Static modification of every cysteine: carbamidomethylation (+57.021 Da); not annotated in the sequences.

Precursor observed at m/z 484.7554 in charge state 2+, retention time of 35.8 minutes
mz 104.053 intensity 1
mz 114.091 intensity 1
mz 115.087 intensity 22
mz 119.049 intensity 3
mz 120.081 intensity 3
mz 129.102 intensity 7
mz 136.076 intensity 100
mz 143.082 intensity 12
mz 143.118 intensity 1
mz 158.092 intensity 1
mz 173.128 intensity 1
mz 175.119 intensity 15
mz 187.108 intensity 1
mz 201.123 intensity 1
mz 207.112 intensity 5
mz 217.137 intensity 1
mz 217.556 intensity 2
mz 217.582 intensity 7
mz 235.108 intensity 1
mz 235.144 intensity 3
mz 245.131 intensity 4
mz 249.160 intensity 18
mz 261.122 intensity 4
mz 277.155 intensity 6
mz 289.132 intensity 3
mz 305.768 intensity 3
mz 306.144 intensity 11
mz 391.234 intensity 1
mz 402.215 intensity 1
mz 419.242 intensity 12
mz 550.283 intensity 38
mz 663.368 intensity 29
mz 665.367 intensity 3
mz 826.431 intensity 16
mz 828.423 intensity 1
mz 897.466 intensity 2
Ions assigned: 136.076 = immonium Y, 550.283 = y4, 663.368 = y5, 115.087 = a2, 249.160 = internal YL-CO, 826.431 = y6, 175.119 = y1, 419.242 = y3, 143.082 = b2, 306.144 = b3, 277.155 = internal YL, 207.112 = internal AY-CO, 245.131 = internal LM, 289.132 = y2-NH3, 897.466 = y7, 217.137 = internal LM-CO, 235.108 = internal AY, 402.215 = y3-NH3, 158.092 = y1-NH3, 104.053 = immonium M
Leading candidate: AAYLMLMR
Est. probability: 0.99
Could also be: none
Explained intensity: 88%
Cleavages seen: 6 of 7
Protein: Apolipoprotein B-100 (APOB, P04114)
Location: 560-567
Organism: Homo sapiens

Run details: Source species: Homo sapiens. The sample: material: HDL from plasma; clinical group: hemodialysis, non-diabetic. Enzyme used for proteolysis: trypsin. The spectra were recorded on Q Exactive.